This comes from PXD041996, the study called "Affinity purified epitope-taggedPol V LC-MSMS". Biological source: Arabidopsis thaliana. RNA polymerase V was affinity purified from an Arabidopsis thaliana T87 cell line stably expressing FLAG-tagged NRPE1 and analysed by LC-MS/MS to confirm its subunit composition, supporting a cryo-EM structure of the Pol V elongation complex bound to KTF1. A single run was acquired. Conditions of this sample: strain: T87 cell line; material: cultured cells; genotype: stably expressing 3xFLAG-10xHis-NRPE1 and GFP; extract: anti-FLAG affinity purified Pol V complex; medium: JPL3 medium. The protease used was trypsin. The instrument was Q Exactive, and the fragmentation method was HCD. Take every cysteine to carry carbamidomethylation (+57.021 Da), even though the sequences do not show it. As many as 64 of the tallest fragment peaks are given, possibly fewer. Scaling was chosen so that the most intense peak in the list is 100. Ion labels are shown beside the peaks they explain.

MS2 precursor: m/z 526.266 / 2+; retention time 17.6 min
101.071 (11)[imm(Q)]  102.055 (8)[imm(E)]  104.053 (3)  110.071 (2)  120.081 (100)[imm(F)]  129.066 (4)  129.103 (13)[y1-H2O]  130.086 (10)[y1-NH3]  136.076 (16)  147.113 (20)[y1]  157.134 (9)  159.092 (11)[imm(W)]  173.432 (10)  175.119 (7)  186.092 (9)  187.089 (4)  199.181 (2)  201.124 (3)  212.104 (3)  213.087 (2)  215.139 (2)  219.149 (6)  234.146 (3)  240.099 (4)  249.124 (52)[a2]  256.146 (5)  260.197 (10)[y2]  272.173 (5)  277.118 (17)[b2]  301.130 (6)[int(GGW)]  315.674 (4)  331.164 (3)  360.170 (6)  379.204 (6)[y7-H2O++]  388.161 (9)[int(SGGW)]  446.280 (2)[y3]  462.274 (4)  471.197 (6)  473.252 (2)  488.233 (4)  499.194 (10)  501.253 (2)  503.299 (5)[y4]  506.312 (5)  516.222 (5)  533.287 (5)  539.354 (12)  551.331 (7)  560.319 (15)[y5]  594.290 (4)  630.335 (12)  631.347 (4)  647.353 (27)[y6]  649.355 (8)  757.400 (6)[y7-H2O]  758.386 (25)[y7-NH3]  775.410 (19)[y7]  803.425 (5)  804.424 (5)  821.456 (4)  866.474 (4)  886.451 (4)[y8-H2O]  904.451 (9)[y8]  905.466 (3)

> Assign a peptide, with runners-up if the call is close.
FEQSGGWIK
Confidence in the match: 99%
Not ruled out: none

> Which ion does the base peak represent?
The m/z 120.081 peak is imm(F), meaning the immonium ion of phenylalanine.

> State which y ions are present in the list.
y1, y2, y3, y4, y5, y6, y7 and y8.

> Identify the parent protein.
Ubiquinol oxidase 1a, mitochondrial (AOX1A, Q39219), residues 205 to 213 (not unique: other genes encoding it, 8).